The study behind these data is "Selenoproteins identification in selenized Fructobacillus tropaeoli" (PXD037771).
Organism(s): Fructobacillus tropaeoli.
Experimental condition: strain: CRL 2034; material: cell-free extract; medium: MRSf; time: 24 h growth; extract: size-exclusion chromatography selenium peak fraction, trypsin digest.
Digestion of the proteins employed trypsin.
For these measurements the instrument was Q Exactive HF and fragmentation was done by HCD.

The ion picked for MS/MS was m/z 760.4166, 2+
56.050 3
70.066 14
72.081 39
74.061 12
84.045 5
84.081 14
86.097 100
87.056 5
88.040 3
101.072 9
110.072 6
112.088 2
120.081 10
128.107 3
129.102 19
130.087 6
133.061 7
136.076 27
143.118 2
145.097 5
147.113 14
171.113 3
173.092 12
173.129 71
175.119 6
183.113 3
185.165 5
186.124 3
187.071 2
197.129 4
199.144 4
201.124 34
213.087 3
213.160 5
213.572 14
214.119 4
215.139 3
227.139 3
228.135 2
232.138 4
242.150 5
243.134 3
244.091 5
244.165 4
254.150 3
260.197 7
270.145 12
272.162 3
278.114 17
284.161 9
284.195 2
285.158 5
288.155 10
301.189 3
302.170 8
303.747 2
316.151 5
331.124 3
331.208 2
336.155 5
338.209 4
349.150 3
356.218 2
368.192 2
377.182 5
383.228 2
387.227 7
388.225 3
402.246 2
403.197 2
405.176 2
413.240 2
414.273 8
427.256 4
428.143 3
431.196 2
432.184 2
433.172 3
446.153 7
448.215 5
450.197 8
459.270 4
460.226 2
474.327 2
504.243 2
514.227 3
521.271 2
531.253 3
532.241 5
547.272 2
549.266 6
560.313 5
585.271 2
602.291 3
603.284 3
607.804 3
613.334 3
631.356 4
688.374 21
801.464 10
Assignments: y(1) (175.119); y(2) (232.138); y(3) (331.208); y(4) (402.246); y(5) (459.270); y(6) (560.313); y(7) (631.356); y(8) (688.374); y(9) (801.464); b(2) (173.092); b(3) (336.155); b(4) (450.197); b(5) (549.266); y(7)-H2O (613.334); b(4)-H2O (432.184); b(4)-NH3 (433.172); b(5)-H2O (531.253); b(5)-NH3 (532.241); b(6)-H2O (602.291); b(6)-NH3 (603.284); a(1) (74.061); a(2) (145.097); a(5) (521.271); internal-GAV (228.135); internal-LGA (242.150); internal-AVL (284.195); internal-NVA (285.158); internal-AYN (349.150); internal-YNV (377.182); Imm-V (72.081); Imm-L/I (86.097); Imm-N (87.056); Imm-R-NH3 (112.088); Imm-Y (136.076)
Likeliest peptide: TAYNVAVLGATGAVGR
Confidence: confident, 99%
PTMs: none
Chemical formula: C66H110N20O21
Cleavages seen: 13 of 15
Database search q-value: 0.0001
Protein: Aspartate-semialdehyde dehydrogenase (asd, A0A3F3GXW5)
Residues: 5-20